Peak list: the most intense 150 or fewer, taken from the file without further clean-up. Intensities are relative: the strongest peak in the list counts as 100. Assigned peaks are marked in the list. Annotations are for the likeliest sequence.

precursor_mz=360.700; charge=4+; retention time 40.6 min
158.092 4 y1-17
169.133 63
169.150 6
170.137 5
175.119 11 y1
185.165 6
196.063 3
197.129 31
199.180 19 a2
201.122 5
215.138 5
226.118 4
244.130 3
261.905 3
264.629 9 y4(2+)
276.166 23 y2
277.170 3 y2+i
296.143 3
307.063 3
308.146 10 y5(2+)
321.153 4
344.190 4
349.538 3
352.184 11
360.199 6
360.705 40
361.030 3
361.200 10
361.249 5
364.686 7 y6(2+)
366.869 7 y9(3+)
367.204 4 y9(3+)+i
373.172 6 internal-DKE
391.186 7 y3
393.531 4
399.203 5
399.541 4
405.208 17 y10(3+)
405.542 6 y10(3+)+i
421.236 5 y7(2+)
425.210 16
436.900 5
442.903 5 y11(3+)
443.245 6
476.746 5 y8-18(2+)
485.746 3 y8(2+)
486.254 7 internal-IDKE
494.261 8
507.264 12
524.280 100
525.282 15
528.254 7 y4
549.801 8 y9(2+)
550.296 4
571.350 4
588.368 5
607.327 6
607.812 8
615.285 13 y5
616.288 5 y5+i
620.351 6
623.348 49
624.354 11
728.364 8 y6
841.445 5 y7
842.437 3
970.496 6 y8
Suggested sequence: LIDKEIISHDTR
How sure: 0.99
Elemental formula: C62H106N18O21
Backbone bonds with an ion: 11 of 11
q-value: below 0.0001
Neutral mass: 1438.771 Da
Residues whose order the peaks leave open: none

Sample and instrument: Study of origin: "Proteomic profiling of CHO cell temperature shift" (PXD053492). Species sampled: Cricetulus griseus. Sample details: strain: CHO-K1 (monoclonal antibody producing); material: cells; medium: SFM-II; treatment: temperature shift to 31 °C. The enzyme used for digestion was trypsin. These are HCD spectra acquired on Orbitrap Eclipse.